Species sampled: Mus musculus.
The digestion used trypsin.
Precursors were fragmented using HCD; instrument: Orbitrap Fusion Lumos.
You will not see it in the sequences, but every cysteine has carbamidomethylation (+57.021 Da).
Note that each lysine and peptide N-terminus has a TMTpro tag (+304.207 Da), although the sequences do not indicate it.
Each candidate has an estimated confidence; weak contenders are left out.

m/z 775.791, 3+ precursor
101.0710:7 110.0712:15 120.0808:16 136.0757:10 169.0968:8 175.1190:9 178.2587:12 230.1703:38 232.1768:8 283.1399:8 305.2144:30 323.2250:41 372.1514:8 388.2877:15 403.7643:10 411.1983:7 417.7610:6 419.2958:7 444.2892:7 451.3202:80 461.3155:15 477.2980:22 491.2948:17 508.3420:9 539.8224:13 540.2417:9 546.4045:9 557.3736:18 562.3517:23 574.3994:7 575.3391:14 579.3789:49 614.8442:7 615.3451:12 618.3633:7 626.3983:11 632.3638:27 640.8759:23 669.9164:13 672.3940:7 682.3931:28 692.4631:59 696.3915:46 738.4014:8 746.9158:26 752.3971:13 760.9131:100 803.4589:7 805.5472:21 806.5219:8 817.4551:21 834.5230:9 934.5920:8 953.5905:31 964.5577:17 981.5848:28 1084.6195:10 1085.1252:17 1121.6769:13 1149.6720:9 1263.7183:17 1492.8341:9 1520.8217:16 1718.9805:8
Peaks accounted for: 451.3202 y1 | 579.3789 y2 | 692.4631 y3 | 805.5472 y4 | 934.5920 y5 | 461.3155 b1 | 574.3994 b2 | 834.5230 b4 | 417.7610 b4 2+ | 981.5848 b5 | 491.2948 b5 2+ | 539.8224 b6 2+ | 1149.6720 b7 | 575.3391 b7 2+ | 1263.7183 b8 | 632.3638 b8 2+ | 696.3915 b9 2+ | 1520.8217 b10 | 760.9131 b10 2+ | 817.4551 b11 2+ | 562.3517 y2-NH3 | 557.3736 b2-NH3 | 964.5577 b5-NH3 | 752.3971 b10-NH3 2+ | 546.4045 a2 | 806.5219 a4 | 953.5905 a5 | 1121.6769 a7 | 169.0968 internal-PA | 283.1399 internal-PAN | 372.1514 internal-NQE | 411.1983 internal-PANQ | 540.2417 internal-PANQE | 101.0710 imm. Q | 120.0808 imm. F | 136.0757 imm. Y | 305.2144 cleaved tag
Rank 1: RIPYFPANQEILQK (0.99)
Modifications: only the fixed ones
Formula: C96[13C]14H175N23[15N]4O27
Calculated mass: 2324.3502 Da
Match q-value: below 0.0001
From protein: Adenylosuccinate synthetase isozyme 1 (Adss1, P28650)
Residues: 385-398
Species: Mus musculus
Precursor neutral mass: 2324.351 Da
Stretches of unproven order: P3-Y4